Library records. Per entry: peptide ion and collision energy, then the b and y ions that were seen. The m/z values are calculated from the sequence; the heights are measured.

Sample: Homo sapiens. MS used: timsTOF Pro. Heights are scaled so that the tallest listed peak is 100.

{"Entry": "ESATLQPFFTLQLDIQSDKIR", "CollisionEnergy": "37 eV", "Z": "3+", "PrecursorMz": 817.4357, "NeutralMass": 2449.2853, "masses": [288.20, 389.17, 416.30, 502.25, 531.32, 608.34, 618.36, 630.31, 788.94, 911.00, 974.53, 975.03, 1031.57, 1082.09, 1117.61, 1215.67], "heights": [48, 86, 39, 63, 51, 77, 50, 45, 68, 100, 28, 50, 71, 53, 34, 32], "ann": ["y2", "b4", "y3", "b5", "y4", "y10++", "y5", "b6", "y13++", "y15++", "y8", "y16++", "y17++", "y18++", "y19++", "y10"]}

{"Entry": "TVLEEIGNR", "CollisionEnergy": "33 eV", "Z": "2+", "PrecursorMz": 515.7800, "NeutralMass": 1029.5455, "masses": [314.21, 346.18, 459.27, 588.31, 717.35, 830.44], "heights": [52, 100, 59, 55, 29, 38], "ann": ["b3", "y3", "y4", "y5", "y6", "y7"]}

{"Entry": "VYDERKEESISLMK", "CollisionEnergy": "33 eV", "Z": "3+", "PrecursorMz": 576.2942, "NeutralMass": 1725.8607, "masses": [263.14, 378.17, 478.27, 568.76, 675.36, 678.39, 732.87, 807.43, 814.40, 920.45, 1049.49], "heights": [100, 28, 62, 72, 53, 93, 70, 43, 48, 40, 16], "ann": ["b2", "b3", "y4", "b9++", "y11++", "y6", "y12++", "y7", "y13++", "b7", "b8"]}

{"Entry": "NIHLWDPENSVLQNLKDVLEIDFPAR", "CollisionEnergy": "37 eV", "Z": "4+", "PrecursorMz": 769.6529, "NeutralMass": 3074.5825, "masses": [365.19, 478.28, 490.28, 503.24, 560.26, 603.78, 605.30, 664.36, 718.39, 765.42, 779.38, 829.45, 847.43, 885.99, 887.45, 935.53, 960.51, 979.04, 1005.48, 1009.01, 1059.58, 1174.61, 1179.61, 1305.62], "heights": [29, 100, 63, 43, 48, 27, 72, 38, 24, 15, 55, 11, 32, 33, 26, 41, 18, 26, 30, 29, 18, 23, 40, 23], "ann": ["b3", "b4", "y4", "b8++", "b9++", "b10++", "y5", "b5", "y6", "y13++", "b6", "y14++", "y7", "y15++", "b15++", "y16++", "y8", "y17++", "b8", "b17++", "y9", "y10", "b20++", "b11"]}

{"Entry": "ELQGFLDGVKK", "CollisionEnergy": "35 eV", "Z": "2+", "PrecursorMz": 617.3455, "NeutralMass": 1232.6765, "masses": [275.21, 371.19, 431.30, 546.32, 659.41, 688.37, 806.48, 863.50, 991.56, 1087.58], "heights": [75, 42, 52, 89, 52, 46, 44, 57, 67, 100], "ann": ["y2", "b3", "y4", "y5", "y6", "b6", "y7", "y8", "y9", "b10"]}

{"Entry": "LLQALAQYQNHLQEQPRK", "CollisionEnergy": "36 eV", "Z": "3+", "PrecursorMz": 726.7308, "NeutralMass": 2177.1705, "masses": [426.27, 575.31, 639.34, 657.37, 720.87, 784.90, 820.42, 876.96, 898.51, 912.48, 976.51, 1016.54, 1035.57, 1149.61], "heights": [79, 70, 100, 55, 81, 75, 50, 89, 54, 34, 88, 33, 59, 68], "ann": ["b4", "y9++", "y10++", "y5", "y11++", "y12++", "y13++", "y14++", "y7", "y15++", "y16++", "b17++", "y8", "y9"]}

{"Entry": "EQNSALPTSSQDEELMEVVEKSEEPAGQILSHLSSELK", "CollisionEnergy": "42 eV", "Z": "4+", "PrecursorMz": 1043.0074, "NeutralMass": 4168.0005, "masses": [459.18, 530.22, 563.30, 627.86, 643.30, 676.39, 813.45, 869.45, 900.48, 928.44, 1013.56, 1126.65, 1270.65], "heights": [64, 47, 40, 44, 100, 37, 32, 16, 60, 94, 23, 51, 58], "ann": ["b4", "b5", "y5", "y11++", "b6", "y6", "y7", "y16++", "y8", "b9", "y9", "y10", "y23++"]}

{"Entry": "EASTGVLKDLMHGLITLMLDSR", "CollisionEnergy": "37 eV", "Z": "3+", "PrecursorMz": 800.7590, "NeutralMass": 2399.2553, "masses": [262.15, 377.18, 446.19, 490.26, 545.26, 621.30, 628.34, 641.83, 670.34, 693.87, 726.88, 734.39, 783.42, 786.44, 807.92, 833.95, 835.43, 871.97, 890.49, 901.46, 928.51, 948.52, 978.04, 1006.56, 1014.55, 1057.08, 1061.60, 1070.06, 1100.60, 1118.62, 1145.59], "heights": [42, 8, 52, 73, 47, 43, 15, 28, 64, 48, 100, 35, 83, 44, 19, 34, 39, 51, 48, 40, 59, 52, 12, 47, 10, 51, 14, 14, 48, 66, 43], "ann": ["y2", "y3", "b5", "y4", "b6", "y5", "y11++", "b12++", "b13++", "y12++", "b14++", "y6", "b15++", "b8", "y14++", "b16++", "y7", "y15++", "b17++", "b9", "y16++", "y8", "y17++", "y18++", "b10", "y19++", "y9", "b20++", "y20++", "y10", "b11"]}

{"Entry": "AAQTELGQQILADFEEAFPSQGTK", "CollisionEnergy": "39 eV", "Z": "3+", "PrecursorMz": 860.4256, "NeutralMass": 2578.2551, "masses": [305.18, 501.23, 614.31, 617.33, 671.34, 764.39, 799.39, 835.43, 927.45, 964.47, 1040.54, 1093.52, 1153.62, 1224.66, 1240.58, 1355.61], "heights": [61, 51, 47, 100, 62, 79, 60, 33, 33, 54, 23, 52, 43, 37, 16, 26], "ann": ["y3", "b5", "b6", "y6", "b7", "y7", "b8", "y8", "b9", "y9", "b10", "y10", "b11", "b12", "y11", "y12"]}

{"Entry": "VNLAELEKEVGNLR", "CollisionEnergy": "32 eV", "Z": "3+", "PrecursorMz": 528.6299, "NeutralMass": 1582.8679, "masses": [408.24, 513.78, 529.30, 629.34, 685.89, 815.47, 944.52], "heights": [20, 52, 55, 100, 16, 54, 36], "ann": ["y7++", "b9++", "y9++", "y11++", "y12++", "y7", "y8"]}

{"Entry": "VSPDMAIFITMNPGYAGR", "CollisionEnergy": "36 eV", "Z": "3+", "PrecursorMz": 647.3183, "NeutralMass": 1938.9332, "masses": [303.18, 466.24, 523.26, 601.27, 620.32, 714.35, 734.36, 861.42, 865.40, 966.45, 1079.53], "heights": [6, 73, 36, 18, 100, 45, 61, 64, 61, 24, 49], "ann": ["y3", "y4", "y5", "b6", "y6", "b7", "y7", "b8", "y8", "y9", "y10"]}